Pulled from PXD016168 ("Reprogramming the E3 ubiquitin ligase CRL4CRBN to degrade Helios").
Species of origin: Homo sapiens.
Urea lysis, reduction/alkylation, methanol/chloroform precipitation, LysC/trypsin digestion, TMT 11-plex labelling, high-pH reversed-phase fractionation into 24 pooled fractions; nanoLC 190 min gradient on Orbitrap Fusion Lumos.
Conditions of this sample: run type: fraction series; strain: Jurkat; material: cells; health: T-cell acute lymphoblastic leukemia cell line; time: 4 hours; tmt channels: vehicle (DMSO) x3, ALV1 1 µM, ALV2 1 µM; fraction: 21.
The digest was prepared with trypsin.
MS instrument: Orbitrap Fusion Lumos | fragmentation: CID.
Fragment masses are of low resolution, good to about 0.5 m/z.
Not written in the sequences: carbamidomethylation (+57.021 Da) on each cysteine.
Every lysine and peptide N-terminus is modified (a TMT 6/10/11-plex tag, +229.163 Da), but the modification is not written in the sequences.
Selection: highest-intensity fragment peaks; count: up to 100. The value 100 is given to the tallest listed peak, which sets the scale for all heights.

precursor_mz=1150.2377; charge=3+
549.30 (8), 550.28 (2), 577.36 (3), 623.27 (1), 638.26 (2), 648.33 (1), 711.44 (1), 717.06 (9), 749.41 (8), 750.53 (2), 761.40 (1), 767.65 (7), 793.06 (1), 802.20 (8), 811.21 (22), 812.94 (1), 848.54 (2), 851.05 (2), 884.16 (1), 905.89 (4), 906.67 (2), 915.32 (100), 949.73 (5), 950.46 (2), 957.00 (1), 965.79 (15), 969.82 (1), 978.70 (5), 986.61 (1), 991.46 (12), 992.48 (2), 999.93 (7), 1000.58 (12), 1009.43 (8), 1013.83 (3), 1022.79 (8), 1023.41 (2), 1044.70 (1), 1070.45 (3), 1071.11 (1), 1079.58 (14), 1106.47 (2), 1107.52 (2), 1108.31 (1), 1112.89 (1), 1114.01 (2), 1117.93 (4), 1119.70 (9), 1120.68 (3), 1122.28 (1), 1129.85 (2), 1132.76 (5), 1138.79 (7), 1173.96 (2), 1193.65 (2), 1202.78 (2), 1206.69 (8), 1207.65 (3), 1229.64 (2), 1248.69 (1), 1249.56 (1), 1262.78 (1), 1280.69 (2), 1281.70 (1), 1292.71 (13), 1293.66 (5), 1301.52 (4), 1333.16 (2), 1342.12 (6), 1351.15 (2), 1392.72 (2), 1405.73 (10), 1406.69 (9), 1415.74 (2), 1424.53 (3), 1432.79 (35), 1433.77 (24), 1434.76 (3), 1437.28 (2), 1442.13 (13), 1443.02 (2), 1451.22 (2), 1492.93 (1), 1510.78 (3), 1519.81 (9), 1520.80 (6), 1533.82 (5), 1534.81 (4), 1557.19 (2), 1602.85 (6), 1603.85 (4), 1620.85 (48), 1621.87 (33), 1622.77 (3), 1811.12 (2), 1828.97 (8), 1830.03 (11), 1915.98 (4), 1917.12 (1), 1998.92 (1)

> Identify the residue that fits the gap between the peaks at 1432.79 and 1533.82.
The observed gap, 101.03, agrees with the residue mass of threonine (T), 101.05.

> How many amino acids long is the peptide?
Residue count: 32.

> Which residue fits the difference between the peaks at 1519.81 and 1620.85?
The separation is 101.04, consistent with threonine (T) at residue mass 101.05.

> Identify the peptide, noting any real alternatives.
AEFPSSGSNSVLNTPPTTPESPSSVTVTEGSR
Probability correct: 0.99
Also possible: n/a

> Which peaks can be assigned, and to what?
549.30 is y5 | 550.28 is y5 M+1 | 577.36 is b3 | 717.06 is y14 2+ | 749.41 is y7 | 750.53 is y7 M+1 | 767.65 is y15 2+ | 811.21 is b14 2+ | 915.32 is y18 2+ | 949.73 is b17-H2O 2+ | 965.79 is y19 2+ | 1022.79 is y20 2+ | 1106.47 is b9 | 1107.52 is b9 M+1 | 1119.70 is y11 | 1120.68 is y11 M+1 | 1206.69 is y12 | 1207.65 is y12 M+1 | 1292.71 is b11 | 1293.66 is b11 M+1 | 1405.73 is b12 | 1406.69 is b12 M+1 | 1432.79 is y14 | 1433.77 is y14 M+1 | 1519.81 is b13 | 1520.80 is b13 M+1 | 1533.82 is y15 | 1534.81 is y15 M+1 | 1602.85 is b14-H2O | 1620.85 is b14 | 1621.87 is b14 M+1 | 1828.97 is y18 | 1915.98 is b17 | 1917.12 is b17 M+1

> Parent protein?
AT-rich interactive domain-containing protein 4B (ARID4B, Q4LE39), residues 1009 to 1040.

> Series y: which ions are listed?
y5, y7, y11, y12, y14, y15, y18, y19 and y20.

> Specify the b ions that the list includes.
b3, b9, b11, b12, b13, b14 and b17.

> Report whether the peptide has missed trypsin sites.
No site was missed.